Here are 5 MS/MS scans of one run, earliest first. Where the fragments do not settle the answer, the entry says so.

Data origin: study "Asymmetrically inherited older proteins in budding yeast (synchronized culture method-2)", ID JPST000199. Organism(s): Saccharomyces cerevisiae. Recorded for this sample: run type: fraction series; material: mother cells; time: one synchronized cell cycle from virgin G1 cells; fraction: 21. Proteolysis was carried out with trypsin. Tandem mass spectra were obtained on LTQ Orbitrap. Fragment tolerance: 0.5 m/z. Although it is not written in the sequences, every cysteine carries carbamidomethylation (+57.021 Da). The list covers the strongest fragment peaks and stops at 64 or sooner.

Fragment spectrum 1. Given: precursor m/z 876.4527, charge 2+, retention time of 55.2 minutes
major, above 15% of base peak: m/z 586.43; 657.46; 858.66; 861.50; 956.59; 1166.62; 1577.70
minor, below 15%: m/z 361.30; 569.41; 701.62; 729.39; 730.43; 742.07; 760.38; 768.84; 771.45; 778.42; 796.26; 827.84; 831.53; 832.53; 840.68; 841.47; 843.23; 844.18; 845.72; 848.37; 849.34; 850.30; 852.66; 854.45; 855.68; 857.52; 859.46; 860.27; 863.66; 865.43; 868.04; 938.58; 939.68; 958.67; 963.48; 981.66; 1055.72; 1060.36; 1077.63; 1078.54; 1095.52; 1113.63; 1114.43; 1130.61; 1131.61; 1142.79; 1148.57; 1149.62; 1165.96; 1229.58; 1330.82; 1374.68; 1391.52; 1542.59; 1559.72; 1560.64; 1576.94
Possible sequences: unidentified

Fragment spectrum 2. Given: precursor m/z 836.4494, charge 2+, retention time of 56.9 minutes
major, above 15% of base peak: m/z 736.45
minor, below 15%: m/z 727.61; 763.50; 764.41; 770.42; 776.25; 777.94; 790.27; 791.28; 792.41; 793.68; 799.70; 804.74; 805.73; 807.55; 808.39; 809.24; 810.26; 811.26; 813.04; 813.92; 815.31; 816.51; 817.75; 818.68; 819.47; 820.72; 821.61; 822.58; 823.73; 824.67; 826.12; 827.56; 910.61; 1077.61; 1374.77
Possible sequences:
1) SIPPVTSSIQAQQSTK	probable
Mods: none
Theoretical neutral mass: 1670.8839 Da
Bonds covered: 2 of 15
Fragment annotation:
m/z 736.45: y14++
m/z 790.27: y7
m/z 791.28: y7 isotope

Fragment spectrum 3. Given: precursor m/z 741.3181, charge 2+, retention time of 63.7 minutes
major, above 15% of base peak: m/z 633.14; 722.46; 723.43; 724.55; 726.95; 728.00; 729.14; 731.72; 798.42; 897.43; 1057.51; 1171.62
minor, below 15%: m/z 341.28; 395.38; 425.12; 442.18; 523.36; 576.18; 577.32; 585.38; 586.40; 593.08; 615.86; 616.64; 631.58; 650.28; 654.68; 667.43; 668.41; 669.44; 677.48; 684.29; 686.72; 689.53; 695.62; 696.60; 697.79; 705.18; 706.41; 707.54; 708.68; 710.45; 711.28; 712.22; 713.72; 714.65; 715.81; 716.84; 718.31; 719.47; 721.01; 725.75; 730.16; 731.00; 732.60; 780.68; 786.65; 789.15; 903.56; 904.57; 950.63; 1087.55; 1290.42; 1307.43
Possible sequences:
1) FYNCVGSMQGYR	confident
Mods: only the fixed ones
Theoretical neutral mass: 1480.6228 Da
Bonds covered: 7 of 11
Fragment annotation:
m/z 395.38: y3
m/z 425.12: b3
m/z 523.36: y4
m/z 585.38: b4
m/z 586.40: y10++
m/z 667.43: b5-NH3
m/z 684.29: b5
m/z 723.43: b6-H2O
m/z 724.55: b6-H2O isotope
m/z 798.42: y7
m/z 897.43: y8
m/z 1057.51: y9
m/z 1087.55: b9
m/z 1171.62: y10
m/z 1290.42: b11-NH3
m/z 1307.43: b11

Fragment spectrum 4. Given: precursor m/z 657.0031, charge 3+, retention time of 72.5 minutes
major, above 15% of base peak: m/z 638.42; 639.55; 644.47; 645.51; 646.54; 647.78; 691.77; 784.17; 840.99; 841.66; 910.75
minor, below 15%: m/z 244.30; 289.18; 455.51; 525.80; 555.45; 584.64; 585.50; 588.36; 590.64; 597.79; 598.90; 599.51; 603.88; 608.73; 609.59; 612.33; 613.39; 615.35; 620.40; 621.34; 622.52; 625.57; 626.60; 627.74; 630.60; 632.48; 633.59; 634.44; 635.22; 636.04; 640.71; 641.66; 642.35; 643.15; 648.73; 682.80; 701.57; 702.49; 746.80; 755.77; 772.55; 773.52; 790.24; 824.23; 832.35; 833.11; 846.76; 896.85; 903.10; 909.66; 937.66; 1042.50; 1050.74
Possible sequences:
1) CQNGQANSTVHAITNIIK	confident
Mods: only the fixed ones
Theoretical neutral mass: 1967.9847 Da
Bonds covered: 7 of 17
Fragment annotation:
m/z 244.30: y4++
m/z 289.18: b2
m/z 455.51: y8++ or y13-H2O+++
m/z 598.90: y11++
m/z 642.35: b6-NH3
m/z 691.77: y13++ or b13++
m/z 701.57: y6
m/z 772.55: y7
m/z 784.17: y15++
m/z 840.99: y16++
m/z 846.76: b16-H2O++
m/z 903.10: b17-H2O++
m/z 909.66: y8
m/z 1042.50: b10-H2O

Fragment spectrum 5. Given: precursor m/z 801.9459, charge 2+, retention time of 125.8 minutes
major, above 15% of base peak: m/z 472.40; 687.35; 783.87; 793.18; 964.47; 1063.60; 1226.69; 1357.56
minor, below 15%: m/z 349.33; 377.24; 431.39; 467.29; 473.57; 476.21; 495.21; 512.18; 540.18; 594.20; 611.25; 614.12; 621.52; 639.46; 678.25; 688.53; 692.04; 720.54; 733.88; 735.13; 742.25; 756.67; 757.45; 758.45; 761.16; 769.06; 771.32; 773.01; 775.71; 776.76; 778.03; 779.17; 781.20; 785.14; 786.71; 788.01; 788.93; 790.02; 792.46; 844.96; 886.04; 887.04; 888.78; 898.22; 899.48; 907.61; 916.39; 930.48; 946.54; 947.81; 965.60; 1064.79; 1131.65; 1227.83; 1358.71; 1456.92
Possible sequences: unknown